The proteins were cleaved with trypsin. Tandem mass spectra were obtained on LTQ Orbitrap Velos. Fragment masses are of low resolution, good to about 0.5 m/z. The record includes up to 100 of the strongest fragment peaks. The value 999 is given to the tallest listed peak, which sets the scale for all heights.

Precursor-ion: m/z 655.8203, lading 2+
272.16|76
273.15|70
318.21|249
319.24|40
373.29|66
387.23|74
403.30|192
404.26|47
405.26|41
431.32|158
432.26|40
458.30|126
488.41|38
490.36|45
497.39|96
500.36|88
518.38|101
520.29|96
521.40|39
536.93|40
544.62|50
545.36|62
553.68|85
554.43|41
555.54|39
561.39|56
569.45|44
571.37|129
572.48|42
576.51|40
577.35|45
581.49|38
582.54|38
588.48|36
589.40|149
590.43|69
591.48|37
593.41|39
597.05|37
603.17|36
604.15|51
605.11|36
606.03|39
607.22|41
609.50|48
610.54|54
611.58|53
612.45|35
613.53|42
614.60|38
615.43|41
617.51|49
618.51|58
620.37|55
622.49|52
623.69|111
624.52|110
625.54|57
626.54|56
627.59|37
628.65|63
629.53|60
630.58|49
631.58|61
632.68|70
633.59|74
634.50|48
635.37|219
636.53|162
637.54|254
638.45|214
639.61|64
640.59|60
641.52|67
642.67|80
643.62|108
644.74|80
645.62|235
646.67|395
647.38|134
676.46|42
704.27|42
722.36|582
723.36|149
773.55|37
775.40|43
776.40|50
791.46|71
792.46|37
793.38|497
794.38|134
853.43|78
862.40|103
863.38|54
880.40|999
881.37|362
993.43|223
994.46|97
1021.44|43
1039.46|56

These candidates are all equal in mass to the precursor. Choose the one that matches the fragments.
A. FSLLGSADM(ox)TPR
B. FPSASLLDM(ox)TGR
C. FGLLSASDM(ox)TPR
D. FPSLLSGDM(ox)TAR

Choice C, FGLLSASDM(ox)TPR.

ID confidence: high
Ions assigned: y2 (272.16), y3 (373.29), y4 (520.29), y5 (635.37), y6 (722.36), y7 (793.38), y8 (880.40), y9 (993.43), y9^2+ (497.39), b3 (318.21), b4 (431.32), b5 (518.38), b6 (589.40), b7 (676.46), b8 (791.46), b10 (1039.46), y7-H2O (775.40), y7-NH3 (776.40), y8-H2O (862.40), b5-H2O (500.36), b6-H2O (571.37), a4 (403.30), a5 (490.36), prec-H2O^2+ (646.67), b4 isotope (432.26), y4 isotope (521.40), b6-H2O isotope (572.48), b6 isotope (590.43), y6 isotope (723.36), b8 isotope (792.46), y7 isotope (794.38), y8 isotope (881.37), y9 isotope (994.46)